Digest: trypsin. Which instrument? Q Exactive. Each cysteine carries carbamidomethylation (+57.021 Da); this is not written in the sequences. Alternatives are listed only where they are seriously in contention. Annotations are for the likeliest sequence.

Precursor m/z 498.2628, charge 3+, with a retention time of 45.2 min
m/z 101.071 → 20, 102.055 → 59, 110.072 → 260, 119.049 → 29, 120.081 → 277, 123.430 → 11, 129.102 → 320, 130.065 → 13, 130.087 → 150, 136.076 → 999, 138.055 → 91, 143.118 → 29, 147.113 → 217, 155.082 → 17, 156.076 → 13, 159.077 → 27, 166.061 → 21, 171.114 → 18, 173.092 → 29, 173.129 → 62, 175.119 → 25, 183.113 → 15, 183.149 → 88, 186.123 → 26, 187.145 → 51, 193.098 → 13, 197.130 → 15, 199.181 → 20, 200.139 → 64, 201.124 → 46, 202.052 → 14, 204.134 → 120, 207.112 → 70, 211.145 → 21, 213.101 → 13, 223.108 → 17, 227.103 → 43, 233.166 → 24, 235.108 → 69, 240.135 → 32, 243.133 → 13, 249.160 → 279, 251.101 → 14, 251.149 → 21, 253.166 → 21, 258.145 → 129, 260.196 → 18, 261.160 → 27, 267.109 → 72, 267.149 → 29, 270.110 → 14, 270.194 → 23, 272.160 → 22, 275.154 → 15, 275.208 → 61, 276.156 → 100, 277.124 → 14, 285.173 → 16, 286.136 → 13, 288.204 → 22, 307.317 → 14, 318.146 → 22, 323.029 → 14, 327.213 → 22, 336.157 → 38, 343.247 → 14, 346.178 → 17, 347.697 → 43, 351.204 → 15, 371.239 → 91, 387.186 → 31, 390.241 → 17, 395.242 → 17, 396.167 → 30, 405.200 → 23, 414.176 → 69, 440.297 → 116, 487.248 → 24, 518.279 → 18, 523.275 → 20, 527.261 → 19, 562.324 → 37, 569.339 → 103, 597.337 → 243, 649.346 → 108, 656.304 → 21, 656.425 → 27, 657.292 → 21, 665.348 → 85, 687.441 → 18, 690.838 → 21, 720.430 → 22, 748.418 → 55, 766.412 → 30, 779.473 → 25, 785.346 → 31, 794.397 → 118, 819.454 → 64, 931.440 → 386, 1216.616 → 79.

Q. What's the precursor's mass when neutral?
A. The m/z less the proton mass (1.00728), all multiplied by 3, is 1491.767 Da.

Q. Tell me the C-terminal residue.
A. Lysine, i.e. K.

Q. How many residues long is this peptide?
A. Residue count: 12.

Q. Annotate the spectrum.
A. y1 +K 147.113, y2 +E 276.156, y3 +E 405.200, y4 +I 518.279, y5 +F 665.348, y6 +E 794.397, y7 +H 931.440, y10 +ATI 1216.616, b5 562.324, y1-H2O 129.102, y1-NH3 130.087, y2-H2O 258.145, y3-H2O 387.186, a2 249.160, AT-H2O internal 155.082, AT internal 173.092, YA-CO internal 207.112, FI-CO internal 233.166, YA internal 235.108, IE internal 243.133, IH internal 251.149, FI internal 261.160, HE internal 267.109, YAT-H2O internal 318.146, YAT internal 336.157, HEF-H2O internal 396.167, HEF internal 414.176, IHEF internal 527.261, immonium E 102.055, immonium H 110.072, immonium F 120.081, immonium Y 136.076

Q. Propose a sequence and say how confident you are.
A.
1) IYATIHEFIEEK (firm)

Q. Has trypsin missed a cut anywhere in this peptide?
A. Zero missed sites.